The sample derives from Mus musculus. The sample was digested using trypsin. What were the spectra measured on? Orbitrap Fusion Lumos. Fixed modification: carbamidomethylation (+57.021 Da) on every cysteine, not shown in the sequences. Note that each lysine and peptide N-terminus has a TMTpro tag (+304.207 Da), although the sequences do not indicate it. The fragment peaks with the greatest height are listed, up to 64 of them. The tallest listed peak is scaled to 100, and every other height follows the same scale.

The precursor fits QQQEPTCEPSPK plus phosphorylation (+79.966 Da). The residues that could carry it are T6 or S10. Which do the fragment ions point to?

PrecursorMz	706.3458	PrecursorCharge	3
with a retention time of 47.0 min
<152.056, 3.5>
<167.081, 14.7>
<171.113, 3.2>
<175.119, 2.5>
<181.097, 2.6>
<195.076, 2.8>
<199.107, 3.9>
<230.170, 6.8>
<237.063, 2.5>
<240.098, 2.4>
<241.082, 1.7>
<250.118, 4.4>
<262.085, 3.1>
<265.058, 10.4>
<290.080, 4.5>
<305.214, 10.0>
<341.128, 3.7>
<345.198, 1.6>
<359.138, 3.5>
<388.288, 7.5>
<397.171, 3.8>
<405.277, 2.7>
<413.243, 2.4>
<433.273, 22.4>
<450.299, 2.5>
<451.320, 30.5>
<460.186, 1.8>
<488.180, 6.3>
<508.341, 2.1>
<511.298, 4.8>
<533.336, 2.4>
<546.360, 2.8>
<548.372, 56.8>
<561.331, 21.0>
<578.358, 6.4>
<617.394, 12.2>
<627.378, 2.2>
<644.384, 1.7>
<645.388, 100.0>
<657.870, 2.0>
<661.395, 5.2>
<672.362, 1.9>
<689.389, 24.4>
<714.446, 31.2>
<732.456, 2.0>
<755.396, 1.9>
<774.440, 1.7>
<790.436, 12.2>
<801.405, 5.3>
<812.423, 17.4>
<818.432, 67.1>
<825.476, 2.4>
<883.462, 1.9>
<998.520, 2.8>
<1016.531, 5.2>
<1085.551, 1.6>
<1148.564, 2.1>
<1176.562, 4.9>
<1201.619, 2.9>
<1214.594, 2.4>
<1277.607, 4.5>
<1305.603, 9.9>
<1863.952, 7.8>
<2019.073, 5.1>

Ion evidence (y4 at 812.423, b6 at 1016.531 and b8 at 1305.603) fits S10, not T6. The site of modification is S10; the peptide is QQQEPTCEPS[Phospho]PK.

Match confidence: 99%
What each peak is:
b4	818.43
y2	548.37
y4-H3PO4	714.45
y1	451.32
b3	689.39
b1	433.27
b2	561.33
y4	812.42
a4	790.44
y3-H3PO4	617.39
internal PS[Phospho]	265.06
intact tag	305.21
b8	1305.60
internal EPTC	488.18
b4-NH3	801.41
a3	661.40
b6	1016.53
b7	1176.56
a8	1277.61
internal CE	290.08
internal PT	199.11
internal PTC-H2O	341.13
internal PTC	359.14
internal PT-CO	171.11
internal TC	262.09
y8-H3PO4	1201.62
b6-H2O	998.52
a1	405.28
internal PT-H2O	181.10
internal PS[Phospho]-CO	237.06
a2	533.34
a7	1148.56
b3-NH3	672.36